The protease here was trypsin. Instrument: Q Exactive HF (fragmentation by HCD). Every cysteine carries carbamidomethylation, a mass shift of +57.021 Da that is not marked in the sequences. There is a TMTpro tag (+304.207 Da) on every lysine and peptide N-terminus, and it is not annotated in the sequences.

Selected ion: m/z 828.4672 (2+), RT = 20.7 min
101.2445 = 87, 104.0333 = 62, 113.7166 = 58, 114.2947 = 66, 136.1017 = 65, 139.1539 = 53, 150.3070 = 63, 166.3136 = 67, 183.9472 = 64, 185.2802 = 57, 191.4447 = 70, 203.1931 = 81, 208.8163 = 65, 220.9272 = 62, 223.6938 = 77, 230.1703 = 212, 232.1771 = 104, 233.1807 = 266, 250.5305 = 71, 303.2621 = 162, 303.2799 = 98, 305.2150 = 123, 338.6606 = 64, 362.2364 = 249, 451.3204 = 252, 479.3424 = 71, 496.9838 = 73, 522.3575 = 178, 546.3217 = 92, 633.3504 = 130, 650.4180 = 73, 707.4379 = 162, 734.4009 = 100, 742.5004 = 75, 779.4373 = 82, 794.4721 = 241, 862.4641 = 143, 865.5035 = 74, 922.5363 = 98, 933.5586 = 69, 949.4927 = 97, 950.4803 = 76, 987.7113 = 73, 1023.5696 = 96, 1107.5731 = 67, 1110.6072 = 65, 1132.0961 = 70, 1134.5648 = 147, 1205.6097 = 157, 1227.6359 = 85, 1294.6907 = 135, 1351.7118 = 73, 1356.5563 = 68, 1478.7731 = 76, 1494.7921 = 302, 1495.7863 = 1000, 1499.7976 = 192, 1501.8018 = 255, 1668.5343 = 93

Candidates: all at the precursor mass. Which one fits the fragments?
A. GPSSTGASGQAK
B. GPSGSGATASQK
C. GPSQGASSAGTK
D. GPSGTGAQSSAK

Option A, GPSSTGASGQAK. Matching b and y ions: 18 for A, 6 for B, 6 for C and 8 for D.

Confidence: very strong
Peak assignments:
y1: 451.3204
b1: 362.2364
y5: 794.4721
y2: 522.3575
y4: 707.4379
b11: 1205.6097
b10: 1134.5648
b7: 862.4641
y11: 1294.6907
b4: 633.3504
cleaved tag: 305.2150
b5: 734.4009
y7: 922.5363
b8: 949.4927
y8: 1023.5696
b3: 546.3217
y6: 865.5035
y3: 650.4180
y9: 1110.6072